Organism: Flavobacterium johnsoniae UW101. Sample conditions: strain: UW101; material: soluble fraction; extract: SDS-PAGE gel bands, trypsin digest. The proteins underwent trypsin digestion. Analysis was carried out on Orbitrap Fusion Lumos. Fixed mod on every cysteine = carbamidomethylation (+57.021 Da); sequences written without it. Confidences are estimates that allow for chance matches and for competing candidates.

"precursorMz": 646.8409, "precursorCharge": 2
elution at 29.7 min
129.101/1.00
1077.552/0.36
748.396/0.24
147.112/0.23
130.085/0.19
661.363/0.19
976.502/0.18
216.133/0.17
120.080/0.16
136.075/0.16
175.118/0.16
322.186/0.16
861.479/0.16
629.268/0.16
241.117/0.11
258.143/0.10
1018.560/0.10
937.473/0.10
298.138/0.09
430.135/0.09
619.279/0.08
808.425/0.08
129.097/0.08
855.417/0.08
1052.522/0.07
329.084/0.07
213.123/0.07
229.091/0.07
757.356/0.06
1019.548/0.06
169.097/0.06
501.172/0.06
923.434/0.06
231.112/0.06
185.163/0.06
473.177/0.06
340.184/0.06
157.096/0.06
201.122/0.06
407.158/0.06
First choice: SKTDLSPLEFR, almost certain
Modified residues: none; Formula: C57H93N15O19; Intensity explained: 34%; Bonds covered: 7 of 10; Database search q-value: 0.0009; Protein's organism: Flavobacterium johnsoniae; Precursor neutral mass: 1291.667 Da; Order not shown by the fragments: S1-K2, P7-E9
Ion assignments:
* 175.12 = y1 +R
* 322.19 = y2 +F
* 661.36 = y5 +PLE
* 748.40 = y6 +S
* 861.48 = y7 +L
* 976.50 = y8 +D
* 1077.55 = y9 +T
* 216.13 = b2 +SK
* 340.18 = internal-PLE
* 120.08 = F immonium